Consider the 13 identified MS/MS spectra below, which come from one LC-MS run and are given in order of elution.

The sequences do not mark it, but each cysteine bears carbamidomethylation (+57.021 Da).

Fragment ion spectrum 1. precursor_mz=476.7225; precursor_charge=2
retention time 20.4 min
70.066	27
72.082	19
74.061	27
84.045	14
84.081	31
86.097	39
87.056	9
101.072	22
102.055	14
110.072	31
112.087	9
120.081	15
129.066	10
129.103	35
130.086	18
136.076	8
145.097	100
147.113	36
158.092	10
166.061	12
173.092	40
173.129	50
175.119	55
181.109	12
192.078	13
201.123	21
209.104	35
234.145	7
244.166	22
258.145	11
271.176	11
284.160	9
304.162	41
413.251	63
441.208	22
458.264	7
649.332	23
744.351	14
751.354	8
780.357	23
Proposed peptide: TAGGENFEK, 90%
Theoretical neutral mass: 951.4298 Da | Protein match: Neuronal immunoglobulin domain-containing protein rig-3 (rig-3, Q18806) | Observed mass: 951.430 Da | Order taken from the database: T1-A2, G3-E8
Labelled peaks: {"y1": 147.113, "y7": 780.357, "b2": 173.092, "y1-H2O": 129.103, "y1-NH3": 130.086, "y2-H2O": 258.145, "a1": 74.061, "a2": 145.097, "imm(E-H2O)": 84.045, "imm(K-NH3)": 84.081, "imm(N)": 87.056, "imm(E)": 102.055, "imm(F)": 120.081}

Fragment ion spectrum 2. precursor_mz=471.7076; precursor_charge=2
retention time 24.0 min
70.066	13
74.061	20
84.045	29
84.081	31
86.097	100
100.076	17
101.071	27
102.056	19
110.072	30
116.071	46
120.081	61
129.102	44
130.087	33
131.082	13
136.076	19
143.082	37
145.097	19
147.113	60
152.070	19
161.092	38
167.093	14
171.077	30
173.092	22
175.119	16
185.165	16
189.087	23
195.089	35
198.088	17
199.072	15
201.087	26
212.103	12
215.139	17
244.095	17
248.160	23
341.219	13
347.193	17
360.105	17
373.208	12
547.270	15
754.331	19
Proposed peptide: STDEDFTK, 90%
Theoretical neutral mass: 941.3978 Da | Protein match: DNA topoisomerase 2 top-2 (top-2, Q23670) | Observed mass: 941.401 Da | Order taken from the database: S1-T2, D3-F6
Labelled peaks: {"y1": 147.113, "y2": 248.160, "y6": 754.331, "b2": 189.087, "y1-H2O": 129.102, "y1-NH3": 130.087, "b2-H2O": 171.077, "a2": 161.092, "DED internal": 360.105, "imm(T)": 74.061, "imm(E-H2O)": 84.045, "imm(K-NH3)": 84.081, "imm(E)": 102.056, "imm(F)": 120.081}

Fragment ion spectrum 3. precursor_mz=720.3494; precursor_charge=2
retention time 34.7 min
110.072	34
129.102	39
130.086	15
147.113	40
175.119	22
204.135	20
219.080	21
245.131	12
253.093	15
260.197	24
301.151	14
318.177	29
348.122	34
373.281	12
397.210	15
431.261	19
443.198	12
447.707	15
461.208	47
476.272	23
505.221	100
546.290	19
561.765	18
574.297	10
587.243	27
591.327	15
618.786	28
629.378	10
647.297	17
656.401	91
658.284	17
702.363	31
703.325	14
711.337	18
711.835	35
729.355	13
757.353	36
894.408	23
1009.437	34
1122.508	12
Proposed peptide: RDAEDAVHDLNGK, 99%
Theoretical neutral mass: 1438.6801 Da | Protein match: Probable splicing factor, arginine/serine-rich 1 (rsp-1, Q23121) | Observed mass: 1438.684 Da | Order taken from the database: R1-D5
Labelled peaks: {"y1": 147.113, "y2": 204.135, "y3": 318.177, "y4": 431.261, "y5": 546.290, "b5": 587.243, "b6": 658.284, "b7": 757.353, "b8": 894.408, "b8(2+)": 447.707, "b9": 1009.437, "b9(2+)": 505.221, "b10": 1122.508, "b10(2+)": 561.765, "b11(2+)": 618.786, "b12(2+)": 647.297, "y1-H2O": 129.102, "y1-NH3": 130.086, "y3-NH3": 301.151, "a7": 729.355, "prec-H2O(2+)": 711.337, "prec-NH3(2+)": 711.835, "HD internal": 253.093, "imm(H)": 110.072}

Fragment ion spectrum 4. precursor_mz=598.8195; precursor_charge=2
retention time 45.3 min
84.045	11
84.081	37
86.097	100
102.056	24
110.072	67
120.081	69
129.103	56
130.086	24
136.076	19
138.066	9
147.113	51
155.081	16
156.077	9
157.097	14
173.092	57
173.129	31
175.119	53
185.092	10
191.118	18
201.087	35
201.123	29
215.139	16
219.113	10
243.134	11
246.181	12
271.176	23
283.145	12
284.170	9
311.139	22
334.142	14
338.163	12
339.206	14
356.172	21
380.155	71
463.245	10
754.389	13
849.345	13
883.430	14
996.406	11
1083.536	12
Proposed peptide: ISLEEQVNHK, 99%
Theoretical neutral mass: 1195.6197 Da | Protein match: Lipid droplet-associated hydrolase (CELE_F26A3.1, Q93595) | Observed mass: 1195.624 Da | Order taken from the database: E5-N8
Labelled peaks: {"y1": 147.113, "y2": 284.170, "y6": 754.389, "y7": 883.430, "y9": 1083.536, "b2": 201.123, "y1-H2O": 129.103, "y1-NH3": 130.086, "a2": 173.129, "imm(E-H2O)": 84.045, "imm(K-NH3)": 84.081, "imm(L/I)": 86.097, "imm(E)": 102.056, "imm(H)": 110.072}

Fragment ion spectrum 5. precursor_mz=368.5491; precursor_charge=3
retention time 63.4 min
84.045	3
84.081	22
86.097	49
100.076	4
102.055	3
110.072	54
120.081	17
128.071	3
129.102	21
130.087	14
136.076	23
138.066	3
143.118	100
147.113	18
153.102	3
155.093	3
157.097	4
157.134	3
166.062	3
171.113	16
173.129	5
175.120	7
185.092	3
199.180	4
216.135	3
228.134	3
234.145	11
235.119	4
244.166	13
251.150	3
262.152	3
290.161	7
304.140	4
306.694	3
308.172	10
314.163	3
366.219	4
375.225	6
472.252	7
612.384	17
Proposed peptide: GISPHPINLR, 90%
Theoretical neutral mass: 1102.6247 Da | Protein match: Dynamin (dyn-1, P39055) | Observed mass: 1102.625 Da | Order taken from the database: G1-I2, S3-P4, P6-L9
Labelled peaks: {"y1": 175.120, "y5": 612.384, "y5(2+)": 306.694, "y6(2+)": 375.225, "b2": 171.113, "b2-H2O": 153.102, "a2": 143.118, "SP-CO internal": 157.097, "SP internal": 185.092, "IN internal": 228.134, "PH internal": 235.119, "imm(L/I)": 86.097, "imm(H)": 110.072}

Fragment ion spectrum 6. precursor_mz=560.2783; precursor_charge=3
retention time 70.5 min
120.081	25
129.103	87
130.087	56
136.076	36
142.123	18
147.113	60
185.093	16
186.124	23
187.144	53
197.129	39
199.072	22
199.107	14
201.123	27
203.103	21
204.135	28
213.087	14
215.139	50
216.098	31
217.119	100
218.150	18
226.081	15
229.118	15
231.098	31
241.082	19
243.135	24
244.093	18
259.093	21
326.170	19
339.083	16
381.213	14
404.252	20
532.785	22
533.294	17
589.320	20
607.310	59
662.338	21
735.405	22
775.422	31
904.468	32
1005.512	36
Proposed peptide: NEEELDTIKPEYAK, 99%
Theoretical neutral mass: 1677.8097 Da | Protein match: Structural maintenance of chromosomes protein 3 (smc-3, B2FDA8) | Observed mass: 1677.813 Da | Order taken from the database: N1-E2, E3-L5, D6-I8, P10-E11
Labelled peaks: {"y1": 147.113, "y2": 218.150, "y3": 381.213, "y5": 607.310, "y6": 735.405, "y9(2+)": 532.785, "b2": 244.093, "y1-H2O": 129.103, "y1-NH3": 130.087, "y2-NH3": 201.123, "b2-H2O": 226.081, "a2": 216.098, "imm(Y)": 136.076}

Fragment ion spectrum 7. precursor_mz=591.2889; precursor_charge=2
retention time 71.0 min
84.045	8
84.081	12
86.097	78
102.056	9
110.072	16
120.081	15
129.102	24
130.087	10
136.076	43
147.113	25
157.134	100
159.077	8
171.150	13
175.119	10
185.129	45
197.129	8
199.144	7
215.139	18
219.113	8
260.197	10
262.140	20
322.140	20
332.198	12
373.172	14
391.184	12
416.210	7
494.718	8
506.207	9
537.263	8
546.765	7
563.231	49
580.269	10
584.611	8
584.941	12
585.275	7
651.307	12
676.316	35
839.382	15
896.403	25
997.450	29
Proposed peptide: ALTGYLGDEDK, 99%
Theoretical neutral mass: 1180.5612 Da | Protein match: S-formylglutathione hydrolase (CELE_Y48G10A.1, G5EF86) | Observed mass: 1180.563 Da | Order taken from the database: A1-L2
Labelled peaks: {"y1": 147.113, "y2": 262.140, "y3": 391.184, "y4": 506.207, "y5": 563.231, "y6": 676.316, "y7": 839.382, "y8": 896.403, "y9": 997.450, "b2": 185.129, "y1-H2O": 129.102, "y1-NH3": 130.087, "y3-H2O": 373.172, "y10-H2O(2+)": 546.765, "a2": 157.134, "TG internal": 159.077, "LT-H2O internal": 197.129, "LT internal": 215.139, "TGY internal": 322.140, "imm(E-H2O)": 84.045, "imm(K-NH3)": 84.081, "imm(L/I)": 86.097, "imm(E)": 102.056, "imm(Y)": 136.076}

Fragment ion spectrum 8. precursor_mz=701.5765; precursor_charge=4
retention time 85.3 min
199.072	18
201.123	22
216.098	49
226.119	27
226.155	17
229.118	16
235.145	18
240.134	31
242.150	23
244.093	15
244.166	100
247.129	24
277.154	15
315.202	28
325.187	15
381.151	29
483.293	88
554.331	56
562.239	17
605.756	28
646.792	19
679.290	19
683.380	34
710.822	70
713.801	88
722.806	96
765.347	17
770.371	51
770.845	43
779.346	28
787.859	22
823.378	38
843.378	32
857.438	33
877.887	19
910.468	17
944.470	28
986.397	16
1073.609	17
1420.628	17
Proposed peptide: NEHYQQWHSFSLQSSSSSEAPAAPK, 99%
Theoretical neutral mass: 2802.2634 Da | Protein match: glycogenin glucosyltransferase (gyg-2, O45819) | Observed mass: 2802.277 Da | Order taken from the database: N1-E2, Y4-H8, S17-E19, P21-A22, P24-K25
Labelled peaks: {"y2": 244.166, "y3": 315.202, "y5": 483.293, "y5(2+)": 242.150, "y6": 554.331, "y9": 857.438, "y10": 944.470, "b2": 244.093, "b3": 381.151, "b8(2+)": 562.239, "b9(2+)": 605.756, "b10(2+)": 679.290, "b11(2+)": 722.806, "b12(2+)": 779.346, "b13(2+)": 843.378, "y2-H2O": 226.155, "b11-H2O(2+)": 713.801, "b14-H2O(2+)": 877.887, "a2": 216.098, "SL internal": 201.123, "APA internal": 240.134}

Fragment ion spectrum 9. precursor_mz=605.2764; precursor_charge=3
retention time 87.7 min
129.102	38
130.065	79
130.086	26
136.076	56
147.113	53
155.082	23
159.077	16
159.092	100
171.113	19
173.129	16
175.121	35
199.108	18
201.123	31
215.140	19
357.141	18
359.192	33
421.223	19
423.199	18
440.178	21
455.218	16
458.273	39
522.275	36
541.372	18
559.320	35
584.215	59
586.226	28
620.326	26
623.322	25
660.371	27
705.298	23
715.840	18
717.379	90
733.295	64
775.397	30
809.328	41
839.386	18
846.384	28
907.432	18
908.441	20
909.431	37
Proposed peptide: M(ox)SHVDFLEDTTTVM(ox)R, 99%
Theoretical neutral mass: 1812.8022 Da | Observed mass: 1812.807 Da | Order taken from the database: M1-D5, D9-T10, V13-M14
Labelled peaks: {"y1": 175.121, "y3": 421.223, "y4": 522.275, "y5": 623.322, "y7": 839.386, "b5": 586.226, "b6": 733.295, "b7": 846.384, "y4-CH4SO": 458.273, "y5-CH4SO": 559.320, "y6-CH4SO": 660.371, "y7-CH4SO": 775.397}

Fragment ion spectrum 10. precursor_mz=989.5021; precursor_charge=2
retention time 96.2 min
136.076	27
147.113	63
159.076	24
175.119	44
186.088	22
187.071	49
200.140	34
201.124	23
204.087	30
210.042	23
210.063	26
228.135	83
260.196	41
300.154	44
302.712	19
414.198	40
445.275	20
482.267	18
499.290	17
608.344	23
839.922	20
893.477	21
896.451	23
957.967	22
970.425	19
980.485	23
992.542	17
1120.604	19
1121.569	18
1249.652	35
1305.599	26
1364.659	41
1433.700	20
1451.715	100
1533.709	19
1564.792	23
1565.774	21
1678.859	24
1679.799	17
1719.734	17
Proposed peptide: GELNLSDEQVREYGQLK, 99%
Theoretical neutral mass: 1976.9803 Da | Protein match: Structural maintenance of chromosomes protein 1 (him-1, O01789) | Observed mass: 1976.990 Da | Order taken from the database: G1-E2, R11-E12, G14-Q15
Labelled peaks: {"y1": 147.113, "y2": 260.196, "y4": 445.275, "y5": 608.344, "y7": 893.477, "y8": 992.542, "y9": 1120.604, "y10": 1249.652, "y11": 1364.659, "y12": 1451.715, "y13": 1564.792, "y14": 1678.859, "y14(2+)": 839.922, "y15(2+)": 896.451, "b2": 187.071, "b3": 300.154, "b4": 414.198, "b13": 1533.709, "y12-H2O": 1433.700, "a2": 159.076, "prec-H2O(2+)": 980.485, "GQ internal": 186.088, "LN-CO internal": 200.140, "LS internal": 201.124, "LN internal": 228.135, "imm(Y)": 136.076}

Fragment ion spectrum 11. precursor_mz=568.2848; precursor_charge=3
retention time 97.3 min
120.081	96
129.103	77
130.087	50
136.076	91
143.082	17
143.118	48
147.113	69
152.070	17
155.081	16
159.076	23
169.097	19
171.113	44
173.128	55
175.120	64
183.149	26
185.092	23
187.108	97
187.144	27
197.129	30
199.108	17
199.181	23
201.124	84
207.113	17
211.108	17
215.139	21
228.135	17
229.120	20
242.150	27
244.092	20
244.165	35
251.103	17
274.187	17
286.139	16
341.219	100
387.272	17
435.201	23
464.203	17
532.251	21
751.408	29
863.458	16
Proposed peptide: DVDVHSGLEGGSYLVR, 90%
Theoretical neutral mass: 1701.8322 Da | Protein match: RING-type domain-containing protein (C18B12.4, Q9XX98) | Observed mass: 1701.833 Da | Order taken from the database: D1-E9, G10-Y13
Labelled peaks: {"y1": 175.120, "y2": 274.187, "y3": 387.272, "y7": 751.408, "a2": 187.108, "EGG internal": 244.092, "imm(Y)": 136.076}

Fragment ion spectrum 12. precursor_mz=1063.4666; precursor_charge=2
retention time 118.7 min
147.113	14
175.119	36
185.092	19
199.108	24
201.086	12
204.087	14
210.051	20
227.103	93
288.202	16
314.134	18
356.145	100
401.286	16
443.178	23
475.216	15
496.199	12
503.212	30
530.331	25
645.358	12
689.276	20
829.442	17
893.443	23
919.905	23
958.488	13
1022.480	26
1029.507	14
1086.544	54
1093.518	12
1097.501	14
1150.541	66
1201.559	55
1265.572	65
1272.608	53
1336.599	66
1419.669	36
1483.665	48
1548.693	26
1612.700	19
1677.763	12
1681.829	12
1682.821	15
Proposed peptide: EASPEEFADGAETM(ox)DELLR, 99%
Theoretical neutral mass: 2124.9157 Da | Protein match: Probable glutamine--tRNA ligase (qars-1, O62431) | Observed mass: 2124.919 Da | Order taken from the database: E1-A2, P4-E5, T13-M14
Labelled peaks: {"y1": 175.119, "y2": 288.202, "y3": 401.286, "y4": 530.331, "y5": 645.358, "y7": 893.443, "y8": 1022.480, "y9": 1093.518, "y10": 1150.541, "y11": 1265.572, "y12": 1336.599, "y13": 1483.665, "y14": 1612.700, "y16(2+)": 919.905, "b2": 201.086, "y7-CH4SO": 829.442, "y8-CH4SO": 958.488, "y10-CH4SO": 1086.544, "y12-CH4SO": 1272.608, "y13-CH4SO": 1419.669, "y15-CH4SO": 1677.763, "b5-H2O": 496.199, "SP internal": 185.092, "PE-CO internal": 199.108, "PE internal": 227.103, "SPE internal": 314.134, "PEE internal": 356.145, "SPEE internal": 443.178, "PEEF internal": 503.212, "PEEFAD internal": 689.276}

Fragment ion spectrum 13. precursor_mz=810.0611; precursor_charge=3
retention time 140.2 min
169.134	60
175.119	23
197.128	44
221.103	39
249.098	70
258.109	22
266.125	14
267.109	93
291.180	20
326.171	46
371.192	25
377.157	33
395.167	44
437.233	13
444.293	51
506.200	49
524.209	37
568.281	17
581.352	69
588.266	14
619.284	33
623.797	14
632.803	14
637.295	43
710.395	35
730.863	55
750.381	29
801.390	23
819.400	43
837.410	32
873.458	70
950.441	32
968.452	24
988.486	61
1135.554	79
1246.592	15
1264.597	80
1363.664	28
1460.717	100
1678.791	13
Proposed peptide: EHQELLSMPVEFDYEHGLVR, 99%
Theoretical neutral mass: 2427.1529 Da | Protein match: Vitellogenin-6 (vit-6, P18948) | Observed mass: 2427.161 Da | Order taken from the database: E1-H2, G17-V19
Labelled peaks: {"y1": 175.119, "y4": 444.293, "y5": 581.352, "y5(2+)": 291.180, "y6": 710.395, "y7": 873.458, "y7(2+)": 437.233, "y8": 988.486, "y9": 1135.554, "y9(2+)": 568.281, "y10": 1264.597, "y10(2+)": 632.803, "y11": 1363.664, "y12": 1460.717, "y12(2+)": 730.863, "y14": 1678.791, "b2": 267.109, "b3": 395.167, "b4": 524.209, "b5": 637.295, "b6": 750.381, "b7": 837.410, "b8": 968.452, "y10-H2O": 1246.592, "y10-H2O(2+)": 623.797, "b2-H2O": 249.098, "b3-H2O": 377.157, "b4-H2O": 506.200, "b5-H2O": 619.284, "b7-H2O": 819.400, "b8-H2O": 950.441, "PV-CO internal": 169.134, "PV internal": 197.128, "QE internal": 258.109, "HQ internal": 266.125, "PVE internal": 326.171, "QEL internal": 371.192, "PVEFD internal": 588.266}

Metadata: Species in the dataset: Caenorhabditis elegans and Homo sapiens. Protease used: trypsin. Recorded with HCD fragmentation (instrument: Q Exactive HF).